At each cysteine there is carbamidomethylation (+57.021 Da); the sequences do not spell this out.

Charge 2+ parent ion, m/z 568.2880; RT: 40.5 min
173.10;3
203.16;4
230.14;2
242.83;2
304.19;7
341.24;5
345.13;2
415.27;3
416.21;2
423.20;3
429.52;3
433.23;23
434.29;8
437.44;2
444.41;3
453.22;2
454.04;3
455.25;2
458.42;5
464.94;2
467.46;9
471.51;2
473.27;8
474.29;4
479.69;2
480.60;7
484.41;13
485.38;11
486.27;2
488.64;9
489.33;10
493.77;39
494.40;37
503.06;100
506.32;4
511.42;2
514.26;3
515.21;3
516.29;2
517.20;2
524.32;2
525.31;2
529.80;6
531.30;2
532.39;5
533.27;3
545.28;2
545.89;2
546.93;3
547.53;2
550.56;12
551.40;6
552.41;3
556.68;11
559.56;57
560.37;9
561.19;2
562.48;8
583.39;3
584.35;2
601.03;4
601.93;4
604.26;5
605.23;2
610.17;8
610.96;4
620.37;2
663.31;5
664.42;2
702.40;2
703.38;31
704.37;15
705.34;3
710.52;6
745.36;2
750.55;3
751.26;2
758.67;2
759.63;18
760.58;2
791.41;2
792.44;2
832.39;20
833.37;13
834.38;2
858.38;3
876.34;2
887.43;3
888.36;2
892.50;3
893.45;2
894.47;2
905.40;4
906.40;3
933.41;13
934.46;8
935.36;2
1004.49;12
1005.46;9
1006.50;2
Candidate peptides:
- GGETKMVETAL - 0.99
PTMs: none | Formula: C47H82N12O18S | Explained intensity: 57% | Backbone bonds with an ion: 8 of 10 | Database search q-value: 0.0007 | From protein: Immunoglobulin J chain (JCHAIN, P01591) | Position in protein: 141-151 | Precursor neutral mass: 1134.561 Da | Order taken from the database: G1-E3
Interpreted peaks: 203.16 y2 | 304.19 y3 | 345.13 b4 | 415.27 y4-H2O | 433.23 y4 | 434.29 y4 isotope | 467.46 b9++ | 473.27 b5 | 493.77 b10-H2O++ | 503.06 b10++ | 514.26 y5-H2O | 532.39 y5 | 559.56 precursor-H2O++ | 604.26 b6 | 605.23 b6 isotope | 663.31 y6 | 664.42 y6 isotope | 703.38 b7 | 704.37 b7 isotope | 791.41 y7 | 832.39 b8 | 833.37 b8 isotope | 892.50 y8 | 893.45 y8 isotope | 905.40 a9 | 933.41 b9 | 934.46 b9 isotope | 1004.49 b10 | 1005.46 b10 isotope

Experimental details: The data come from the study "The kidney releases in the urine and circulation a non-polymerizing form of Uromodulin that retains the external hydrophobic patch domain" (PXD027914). The sample derives from Homo sapiens. The proteins had been digested by chymotrypsin. Peptide fragmentation: CID. Fragment m/z values are accurate only to about 0.5.